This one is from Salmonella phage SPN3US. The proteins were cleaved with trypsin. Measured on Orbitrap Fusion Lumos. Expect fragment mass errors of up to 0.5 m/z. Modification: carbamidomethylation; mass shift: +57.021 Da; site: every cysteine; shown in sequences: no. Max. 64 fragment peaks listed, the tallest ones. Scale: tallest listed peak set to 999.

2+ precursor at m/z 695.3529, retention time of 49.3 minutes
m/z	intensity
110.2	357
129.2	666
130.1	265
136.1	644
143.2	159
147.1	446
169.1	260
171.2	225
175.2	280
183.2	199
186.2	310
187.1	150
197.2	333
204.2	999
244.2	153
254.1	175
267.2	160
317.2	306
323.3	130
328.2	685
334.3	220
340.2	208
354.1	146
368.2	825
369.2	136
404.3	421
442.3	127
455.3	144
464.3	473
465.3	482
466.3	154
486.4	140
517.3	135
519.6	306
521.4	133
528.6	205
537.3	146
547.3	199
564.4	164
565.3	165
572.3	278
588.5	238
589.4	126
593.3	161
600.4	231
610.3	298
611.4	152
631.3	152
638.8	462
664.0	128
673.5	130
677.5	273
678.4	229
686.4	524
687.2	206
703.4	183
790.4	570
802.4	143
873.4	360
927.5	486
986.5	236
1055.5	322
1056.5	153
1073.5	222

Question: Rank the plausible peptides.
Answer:
1) LGYEHSDALSLGK [99%]

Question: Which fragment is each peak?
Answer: 110.2 immonium H; 129.2 y1-H2O; 136.1 immonium Y; 143.2 a2; 147.1 y1; 171.2 b2; 186.2 y2-H2O; 204.2 y2; 317.2 y3; 334.3 b3; 404.3 y4; 464.3 y9^2; 517.3 y5; 572.3 a5; 588.5 y6; 600.4 b5; 610.3 y11^2; 638.8 y12^2; 686.4 precursor-H2O^2; 703.4 y7; 790.4 y8; 802.4 b7; 873.4 b8; 927.5 y9; 986.5 b9; 1055.5 b10-H2O; 1056.5 y10; 1073.5 b10

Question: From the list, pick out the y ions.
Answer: y1, y2, y3, y4, y5, y6, y7, y8, y9, y10, y11 and y12.

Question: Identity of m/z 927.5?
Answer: The peak at m/z 927.5 belongs to y9, i.e. the last 9 residues (HSDALSLGK), charge 1+.

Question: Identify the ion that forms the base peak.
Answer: The peak at m/z 204.2 belongs to y2, i.e. the last 2 residues (GK), charge 1+.